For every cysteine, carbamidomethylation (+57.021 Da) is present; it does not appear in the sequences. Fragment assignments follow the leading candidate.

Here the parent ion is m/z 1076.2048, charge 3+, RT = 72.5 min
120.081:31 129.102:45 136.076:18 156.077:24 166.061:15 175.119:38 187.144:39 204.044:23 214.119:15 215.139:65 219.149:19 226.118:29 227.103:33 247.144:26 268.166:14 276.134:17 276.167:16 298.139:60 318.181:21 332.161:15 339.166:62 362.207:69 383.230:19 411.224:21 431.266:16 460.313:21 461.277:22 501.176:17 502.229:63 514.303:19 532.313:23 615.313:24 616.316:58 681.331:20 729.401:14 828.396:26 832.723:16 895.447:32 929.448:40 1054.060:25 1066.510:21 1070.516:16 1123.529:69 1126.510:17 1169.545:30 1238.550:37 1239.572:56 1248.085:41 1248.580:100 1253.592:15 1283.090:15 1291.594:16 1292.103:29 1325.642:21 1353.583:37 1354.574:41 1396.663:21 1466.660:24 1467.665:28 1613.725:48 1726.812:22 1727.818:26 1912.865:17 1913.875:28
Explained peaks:
imm(F) 120.081
imm(Y) 136.076
y1 175.119
a2 187.144
b2 215.139
int FV-28 219.149
int PQ 226.118
int FV 247.144
y2 276.167
int FVA 318.181
y5-18(2+) 332.161
b3 362.207
int LFVA 431.266
b4 461.277
b5-18 514.303
b5 532.313
y5 681.331
y6 828.396
y7 929.448
y8 1066.510
precursor-17(3+) 1070.516
y9 1123.529
y20-18(2+) 1126.510
y10 1238.550
y22-17(2+) 1239.572
y22(2+) 1248.085
y22(2+) isotope 1248.580
y23-17(2+) 1283.090
y23(2+) 1291.594
y23(2+) isotope 1292.103
y11 1353.583
y11 isotope 1354.574
y12 1466.660
y12 isotope 1467.665
y13 1613.725
y14 1726.812
y14 isotope 1727.818
y16 1912.865
y16 isotope 1913.875
Best hit: TLFVALSPQGTAQGELFLDDGHTFNYQTR
Confidence: 99%
Chemical formula: C145H216N38O46; Error: +6.0 ppm; Protein match: Neutral alpha-glucosidase AB (GANAB, Q14697); Position in protein: 829-857; Protein's organism: Homo sapiens; Observed mass: 3225.593 Da

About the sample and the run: Sample organism: Homo sapiens. Peptide fragmentation: HCD.